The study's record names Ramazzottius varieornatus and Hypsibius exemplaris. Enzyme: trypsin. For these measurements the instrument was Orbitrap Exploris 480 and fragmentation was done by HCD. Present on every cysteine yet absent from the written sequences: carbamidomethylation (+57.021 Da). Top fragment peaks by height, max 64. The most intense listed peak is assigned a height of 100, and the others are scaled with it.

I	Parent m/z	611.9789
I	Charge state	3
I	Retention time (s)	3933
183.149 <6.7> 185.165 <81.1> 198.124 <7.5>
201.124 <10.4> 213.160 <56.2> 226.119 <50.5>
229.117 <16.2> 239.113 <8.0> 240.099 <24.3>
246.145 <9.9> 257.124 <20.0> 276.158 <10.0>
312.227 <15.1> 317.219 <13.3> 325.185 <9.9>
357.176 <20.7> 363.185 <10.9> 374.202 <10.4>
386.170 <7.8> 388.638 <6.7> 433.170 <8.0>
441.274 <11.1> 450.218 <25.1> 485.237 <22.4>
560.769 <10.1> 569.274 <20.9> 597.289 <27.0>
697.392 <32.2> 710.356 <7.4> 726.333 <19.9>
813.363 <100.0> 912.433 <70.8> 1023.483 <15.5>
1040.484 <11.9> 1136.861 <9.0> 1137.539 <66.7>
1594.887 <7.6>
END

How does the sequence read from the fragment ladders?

The 3+ precursor ion, m/z 611.9789, has neutral mass 1832.915 Da.

The y series goes from the C-terminus, and its starting value is water plus a proton (19.018):
y2 276.158: +257.140 = perhaps E + K, or R + T (order unknown)
y3 363.185: +87.027 = S
y4 450.218: +87.033 = S
y5 597.289: +147.071 = F
y6 726.333: +129.044 = E
y7 813.363: +87.030 = S
y8 912.433: +99.070 = V
y9 1040.484: +128.051 = Q
y10 1137.539: +97.055 = P
Interval from the last y ion to the full peptide (MH+): 696.38 = an unresolved gap

b series, read from the N-terminus, beginning at a proton (1.007):
b2 213.160: +212.153 = perhaps L/I + V (order unknown)
b3 312.227: +99.067 = V
b4 441.274: +129.047 = E
b6 697.392: +256.118 = a mass that would fit Q + Q

These steps get as far as (212.153 Da)VE(256.118 Da)PQVSEFSS(257.140 Da), leaving the gaps open.

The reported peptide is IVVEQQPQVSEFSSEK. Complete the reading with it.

212.153: IV, 212.152 by calculation
256.118: QQ, 256.117 by calculation
257.140: EK, 257.138 by calculation
Whole peptide: calculated 1832.916 Da, measured 1832.915.

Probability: 99%
Fragment matches:
mz,ion
185.165,a2
198.124,QP-CO internal
201.124,VE-CO internal
213.160,b2
226.119,QP internal
229.117,VE internal
257.124,QQ internal
276.158,y2
312.227,b3
325.185,PQV internal
357.176,VEQ internal
363.185,y3
386.170,EQQ internal
441.274,b4
450.218,y4
485.237,VEQQ internal
560.769,y10-NH3 2+
569.274,y10 2+
597.289,y5
697.392,b6
726.333,y6
813.363,y7
912.433,y8
1023.483,y9-NH3
1040.484,y9
1137.539,y10